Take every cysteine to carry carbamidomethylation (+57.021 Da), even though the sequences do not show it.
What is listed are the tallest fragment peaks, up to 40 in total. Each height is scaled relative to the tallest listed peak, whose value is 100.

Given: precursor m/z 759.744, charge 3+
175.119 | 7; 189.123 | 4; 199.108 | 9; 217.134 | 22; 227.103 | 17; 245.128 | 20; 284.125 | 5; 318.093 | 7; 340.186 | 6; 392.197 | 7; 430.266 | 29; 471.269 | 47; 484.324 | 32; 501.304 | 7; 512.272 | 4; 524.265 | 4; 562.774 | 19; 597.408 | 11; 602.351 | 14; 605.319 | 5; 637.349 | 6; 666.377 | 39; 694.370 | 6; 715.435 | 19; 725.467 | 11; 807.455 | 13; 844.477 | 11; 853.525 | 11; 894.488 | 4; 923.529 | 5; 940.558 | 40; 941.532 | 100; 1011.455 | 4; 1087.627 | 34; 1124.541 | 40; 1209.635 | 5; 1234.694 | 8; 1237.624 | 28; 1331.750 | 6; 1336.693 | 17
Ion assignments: 430.266 y4+; 501.304 y5+ +A; 602.351 y6+ +T; 715.435 y7+ +L; 844.477 y8+ +E; 941.532 y9+ +P; 471.269 y9++; 524.265 b4+; 637.349 b5+ +L; 694.370 b6+ +G; 807.455 b7+ +L; 894.488 b8+ +S; 1124.541 b10+ +DD; 562.774 b10++; 1237.624 b11+ +L; 1336.693 b12+ +V; 666.377 a6+; 1209.635 a11+; 199.108 internal PE-CO; 227.103 internal PE; 318.093 internal SDD; 340.186 internal PEL; 512.272 internal PELTA
Peptide call: LLHCLGLSDDLVPELTAPSVK
Conf.: high
Formula: C101H169N25O32S | Bond coverage: 13 of 20 | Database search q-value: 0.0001 | From protein: Cyanate hydratase (cynS, Q55367) | Residues: 56-76 | Taxon: Synechocystis sp. | Precursor neutral mass: 2276.210 Da
Likely interfering peptide: GEPFFSQQLPVLR/2 at m/z 759.41, with 175.119 y1+; 284.125 b3+; 484.324 y4+; 597.408 y5+; 725.467 y6+; 853.525 y7+; 940.558 y8+; 1087.627 y9+; 1234.694 y10+; 1331.750 y11+

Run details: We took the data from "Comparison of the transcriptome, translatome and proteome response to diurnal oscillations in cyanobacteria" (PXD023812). The sample was taken from Synechocystis sp. PCC 6803 substr. GT-I. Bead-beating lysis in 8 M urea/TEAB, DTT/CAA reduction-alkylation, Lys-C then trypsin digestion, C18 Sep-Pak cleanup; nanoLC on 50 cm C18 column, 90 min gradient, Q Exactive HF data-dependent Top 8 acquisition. Recorded for this sample: strain: PCC 6803 substrain GT-I; material: cells; medium: BG-11; setting: turbidostat photobioreactor, artificial day-night light regime, 7% CO2. Proteolysis: trypsin. The fragmentation method was HCD, and the measurements were made on Q Exactive HF.